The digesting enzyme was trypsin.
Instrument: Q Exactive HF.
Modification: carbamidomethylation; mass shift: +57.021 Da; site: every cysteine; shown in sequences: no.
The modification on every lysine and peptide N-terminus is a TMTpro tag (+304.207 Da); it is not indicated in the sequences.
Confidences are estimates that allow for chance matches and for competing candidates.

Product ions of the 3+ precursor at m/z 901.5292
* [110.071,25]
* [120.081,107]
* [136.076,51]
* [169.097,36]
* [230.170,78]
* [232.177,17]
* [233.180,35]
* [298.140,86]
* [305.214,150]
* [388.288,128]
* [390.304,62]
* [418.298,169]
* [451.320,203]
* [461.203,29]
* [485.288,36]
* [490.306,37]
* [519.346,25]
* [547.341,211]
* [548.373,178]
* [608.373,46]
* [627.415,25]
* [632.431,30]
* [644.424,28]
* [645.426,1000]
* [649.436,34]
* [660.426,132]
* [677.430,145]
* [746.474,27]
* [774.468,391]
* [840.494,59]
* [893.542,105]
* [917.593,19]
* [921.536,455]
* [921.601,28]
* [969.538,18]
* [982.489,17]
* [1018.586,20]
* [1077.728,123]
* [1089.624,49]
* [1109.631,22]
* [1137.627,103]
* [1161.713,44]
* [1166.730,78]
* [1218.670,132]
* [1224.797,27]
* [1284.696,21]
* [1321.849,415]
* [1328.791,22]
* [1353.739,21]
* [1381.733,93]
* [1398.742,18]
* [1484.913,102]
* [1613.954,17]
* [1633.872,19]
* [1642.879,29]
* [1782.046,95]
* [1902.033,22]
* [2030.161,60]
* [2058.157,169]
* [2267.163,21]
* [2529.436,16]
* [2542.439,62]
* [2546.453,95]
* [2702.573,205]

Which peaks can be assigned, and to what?
y_1+ +K (451.320); y_2+ +P (548.373); y_3+ +P (645.426); y_4+ +K (1077.728); y_5+ +F (1224.797); y_6+ +P (1321.849); y_7+ +Y (1484.913); y_8+ +E (1613.954); y_10+ +PA (1782.046); b_1+ +I (418.298); b_2+ +E (547.341); b_3+ +I (660.426); b_4+ +N (774.468); b_5+ +F (921.536); b_6+ +P (1018.586); b_7+ +A (1089.624); b_8+ +E (1218.670); b_9+ +Y (1381.733); b_12+ +PFK (2058.157); y_3-H2O+ (627.415); a_1+ (390.304); a_2+ (519.346); a_3+ (632.431); a_4+ (746.474); a_5+ (893.542); a_9+ (1353.739); a_12+ (2030.161); parent+ (2702.573); int. PA (169.097); int. PAE (298.140); int. PAEY (461.203); int. PFK (677.430); int. YPFK (840.494); immonium F (120.081); immonium Y (136.076); tag ion (305.214)

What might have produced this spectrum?
IEINFPAEYPFKPPK
Estimated confidence: 0.99
Other possibilities: none

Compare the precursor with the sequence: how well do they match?
Expected m/z 901.5294; deviation -0.3 ppm.

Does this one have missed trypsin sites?
The peptide contains none.